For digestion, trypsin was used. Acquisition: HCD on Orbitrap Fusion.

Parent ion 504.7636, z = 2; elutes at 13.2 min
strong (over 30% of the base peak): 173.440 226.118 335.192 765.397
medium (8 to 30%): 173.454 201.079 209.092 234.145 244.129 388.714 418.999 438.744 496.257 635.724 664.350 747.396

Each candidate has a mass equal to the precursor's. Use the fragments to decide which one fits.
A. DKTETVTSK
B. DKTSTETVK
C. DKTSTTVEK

Which one? A, DKTETVTSK. Matched b and y ion counts: 5 for A, 3 for B and 3 for C.

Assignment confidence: very strong
Ion assignments: 234.145 [y2], 335.192 [y3], 664.350 [y6], 765.397 [y7], 244.129 [b2], 226.118 [b2-18]